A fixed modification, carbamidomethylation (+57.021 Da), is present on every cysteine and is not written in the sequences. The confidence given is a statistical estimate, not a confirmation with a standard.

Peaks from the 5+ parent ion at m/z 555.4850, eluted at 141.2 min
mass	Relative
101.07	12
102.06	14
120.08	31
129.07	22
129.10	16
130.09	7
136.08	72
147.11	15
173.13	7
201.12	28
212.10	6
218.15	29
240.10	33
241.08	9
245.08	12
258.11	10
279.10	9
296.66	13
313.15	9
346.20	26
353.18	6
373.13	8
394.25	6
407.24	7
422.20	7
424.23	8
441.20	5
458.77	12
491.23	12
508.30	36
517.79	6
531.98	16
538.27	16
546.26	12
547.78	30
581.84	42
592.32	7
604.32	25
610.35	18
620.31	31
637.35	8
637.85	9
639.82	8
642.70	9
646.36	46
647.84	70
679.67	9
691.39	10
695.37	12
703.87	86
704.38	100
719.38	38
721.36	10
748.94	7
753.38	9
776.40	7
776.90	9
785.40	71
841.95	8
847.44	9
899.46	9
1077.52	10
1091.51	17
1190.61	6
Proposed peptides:
1. AGSRTFVQEDIYDEFVERSVARAK 99%
PTMs: none
Molecular formula: C121H189N35O40
Calculated mass: 2772.3831 Da
Bond coverage: 15 of 23
Protein: Aldehyde dehydrogenase, mitochondrial (ALDH2, P05091)
Location: 321-344
Taxon: Homo sapiens
Order taken from the database: A1-G2, S3-F6, R18-R22
Marked peaks: 101.07 a2, 102.06 imm. E, 120.08 imm. F, 129.07 b2, 129.10 y1-H2O, 130.09 y1-NH3, 136.08 imm. Y, 147.11 y1, 201.12 y2-NH3, 218.15 y2, 245.08 internal ED, 279.10 internal YD, 373.13 internal QED, 394.25 y7²⁺, 424.23 b8²⁺, 458.77 y8²⁺, 508.30 y9²⁺, 546.26 b10²⁺, 581.84 y10²⁺, 592.32 a6, 620.31 b6, 637.35 y11-H2O²⁺, 637.85 y11-H2O²⁺ isotope, 646.36 y11²⁺, 691.39 a7, 703.87 y12²⁺, 704.38 y12²⁺ isotope, 719.38 b7, 776.40 y13-H2O²⁺, 776.90 y13-NH3²⁺, 785.40 y13²⁺, 841.95 y14²⁺, 847.44 b8, 899.46 y15²⁺, 1091.51 b10

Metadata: Sampled organism(s): Homo sapiens. The sample: method: Q Exactive, LC-MS/MS. Fragment ions were generated by HCD.